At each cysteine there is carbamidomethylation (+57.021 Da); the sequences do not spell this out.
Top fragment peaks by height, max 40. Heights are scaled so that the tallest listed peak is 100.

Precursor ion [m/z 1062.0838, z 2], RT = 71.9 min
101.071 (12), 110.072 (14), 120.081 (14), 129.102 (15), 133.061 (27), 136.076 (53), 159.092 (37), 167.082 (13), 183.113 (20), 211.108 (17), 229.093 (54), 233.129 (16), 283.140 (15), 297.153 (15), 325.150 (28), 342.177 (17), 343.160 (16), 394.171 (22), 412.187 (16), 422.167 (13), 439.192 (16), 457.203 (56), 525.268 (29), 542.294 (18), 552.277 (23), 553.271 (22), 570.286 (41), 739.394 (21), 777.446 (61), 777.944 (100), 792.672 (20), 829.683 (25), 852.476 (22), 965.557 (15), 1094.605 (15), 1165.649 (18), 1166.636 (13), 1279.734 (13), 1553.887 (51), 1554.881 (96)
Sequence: EVNNIPPTTTQILLEALEK
Posterior probability: 60%
Alternatives: something unlisted (40%)
Peaks accounted for: 1553.887 y14; 777.446 y14++; 343.160 b3; 457.203 b4; 570.286 b5; 129.102 y1-H2O; 211.108 b2-H2O; 325.150 b3-H2O; 439.192 b4-H2O; 552.277 b5-H2O; 542.294 a5; 342.177 int(NNI); 101.071 imm(Q); 777.944 y14++ iso1

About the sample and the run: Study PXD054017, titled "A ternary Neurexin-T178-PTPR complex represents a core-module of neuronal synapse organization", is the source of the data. Species listed for the study: Mus musculus and Rattus norvegicus. Experimental condition: genotype: T178B knockdown (shRNA); treatment: affinity purification with anti-PTPRS; method: Q Exactive HF-X, HCD top25. Digestion was done with trypsin.